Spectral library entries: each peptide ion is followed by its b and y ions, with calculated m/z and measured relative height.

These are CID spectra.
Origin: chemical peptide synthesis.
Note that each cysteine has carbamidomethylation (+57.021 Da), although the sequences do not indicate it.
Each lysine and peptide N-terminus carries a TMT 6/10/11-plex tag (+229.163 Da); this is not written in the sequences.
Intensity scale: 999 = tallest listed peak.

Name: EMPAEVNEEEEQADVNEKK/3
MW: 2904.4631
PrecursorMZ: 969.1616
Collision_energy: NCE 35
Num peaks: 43
359.213 290 b1
367.270 160 y2++
376.276 140 y1
431.792 40 y3++
488.813 70 y4++
490.253 360 b2
538.347 919 y5++
587.306 70 b3
595.861 110 y6++
631.379 150 y7++
658.343 150 b4
695.409 220 y8++
733.534 210 y2
759.930 200 y9++
787.386 480 b5
824.451 240 y10++
862.576 100 y3
886.454 390 b6
888.973 170 y11++
953.494 60 y12++
976.619 210 y4
1000.497 150 b7
1010.515 210 y13++
1060.050 310 y14++
1075.688 260 y5
1124.571 70 y15++
1129.540 190 b8
1160.089 100 y16++
1190.714 310 y6
1208.616 999 y17++
1258.582 180 b9
1261.752 220 y7
1265.605 340 b18++
1274.136 360 y18++
1387.625 140 b10
1389.810 90 y8
1516.667 110 b11
1518.853 90 y9
1644.726 50 b12
1647.895 30 y10
1715.763 40 b13
1830.790 190 b14
1929.859 20 b15

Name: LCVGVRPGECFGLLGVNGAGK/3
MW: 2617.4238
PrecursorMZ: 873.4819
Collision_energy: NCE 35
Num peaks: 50
343.254 120 b1
376.276 190 y1
416.248 30 y7++
433.297 150 y2
457.776 70 b6++
472.790 90 y8++
503.285 40 b2
504.334 50 y3
506.302 20 b7++
529.332 50 y9++
534.813 10 b8++
557.843 30 y10++
561.356 230 y4
599.334 110 b9++
602.353 70 b3
631.377 40 y11++
659.375 80 b4
675.399 230 y5
679.350 30 b10++
711.392 70 y12++
752.884 70 b11++
758.443 160 b5
774.467 130 y6
781.394 140 b12++
804.424 60 y14++
831.489 430 y7
837.937 899 b13++
852.951 999 y15++
894.479 270 b14++
914.544 110 b6
922.989 190 b15++
931.001 100 y16++
944.573 130 y8
972.523 300 b16++
980.535 70 y17++
1009.046 140 y18++
1011.597 50 b7
1029.545 210 b17++
1057.657 100 y9
1058.580 180 y19++
1068.619 60 b8
1093.574 110 b19++
1114.678 40 y10
1122.085 30 b20++
1138.596 180 y20++
1197.661 20 b9
1261.747 20 y11
1421.777 30 y12
1674.866 10 b13
1787.950 10 b14

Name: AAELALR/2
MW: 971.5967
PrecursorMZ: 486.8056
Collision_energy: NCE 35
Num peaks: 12
175.119 330 y1
288.203 50 y2
301.207 110 b1
359.240 60 y3
372.244 110 b2
472.324 629 y4
501.287 579 b3
601.367 70 y5
614.371 330 b4
672.404 210 y6
685.408 999 b5
798.492 519 b6

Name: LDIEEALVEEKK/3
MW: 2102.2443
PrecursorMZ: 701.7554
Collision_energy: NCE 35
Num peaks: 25
343.254 125 b1
367.270 291 y2++
376.276 166 y1
431.792 416 y3++
458.281 666 b2
496.313 250 y4++
545.847 229 y5++
571.365 166 b3
602.389 146 y6++
637.908 354 y7++
733.534 125 y2
766.950 146 y9++
823.492 999 y10++
829.450 229 b5
862.576 83 y3
864.495 312 b11++
881.006 479 y11++
900.488 270 b6
991.619 208 y4
1013.572 166 b7
1090.687 104 y5
1112.640 104 b8
1203.771 42 y6
1241.683 125 b9
1370.725 62 b10

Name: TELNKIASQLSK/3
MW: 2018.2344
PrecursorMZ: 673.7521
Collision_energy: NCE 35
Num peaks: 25
331.218 72 b1
376.276 188 y1
460.260 246 b2
463.308 521 y2
522.826 536 b5++
573.345 87 b3
576.392 362 y3
579.368 594 b6++
614.887 999 b7++
658.403 275 b8++
666.934 101 y8++
687.387 188 b4
704.450 232 y4
722.432 782 b9++
723.956 246 y9++
778.974 565 b10++
780.498 391 y10++
791.482 550 y5
822.490 217 b11++
845.019 203 y11++
862.520 536 y6
975.604 159 y7
1044.645 29 b5
1157.729 29 b6
1228.767 29 b7